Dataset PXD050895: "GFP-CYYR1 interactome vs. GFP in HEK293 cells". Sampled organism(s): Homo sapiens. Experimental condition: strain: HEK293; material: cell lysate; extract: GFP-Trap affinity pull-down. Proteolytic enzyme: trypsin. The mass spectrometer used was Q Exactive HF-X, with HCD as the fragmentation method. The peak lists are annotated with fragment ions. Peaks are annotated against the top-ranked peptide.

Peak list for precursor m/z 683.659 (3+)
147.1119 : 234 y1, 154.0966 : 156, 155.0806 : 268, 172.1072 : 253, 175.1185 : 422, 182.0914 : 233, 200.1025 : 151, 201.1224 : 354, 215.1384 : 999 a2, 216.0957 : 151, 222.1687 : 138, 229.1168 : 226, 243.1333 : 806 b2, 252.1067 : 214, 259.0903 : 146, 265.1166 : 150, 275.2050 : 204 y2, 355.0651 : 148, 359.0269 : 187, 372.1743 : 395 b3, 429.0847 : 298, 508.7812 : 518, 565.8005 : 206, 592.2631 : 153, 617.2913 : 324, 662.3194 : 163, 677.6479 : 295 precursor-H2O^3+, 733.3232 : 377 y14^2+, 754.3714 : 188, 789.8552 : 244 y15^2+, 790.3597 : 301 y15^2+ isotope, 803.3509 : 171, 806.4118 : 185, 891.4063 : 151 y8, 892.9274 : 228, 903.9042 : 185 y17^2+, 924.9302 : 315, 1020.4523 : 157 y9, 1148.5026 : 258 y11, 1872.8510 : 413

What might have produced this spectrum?
LEEVLSTEGAEENGNSDKK
Estimated confidence: 0.99

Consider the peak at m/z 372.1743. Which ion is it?
mz=372.1743; ion=b3; description=the first 3 residues (LEE), charge 1+

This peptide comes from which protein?
Protein phosphatase 1G (PPM1G, O15355), residues 522 to 540.

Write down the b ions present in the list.
b2 and b3.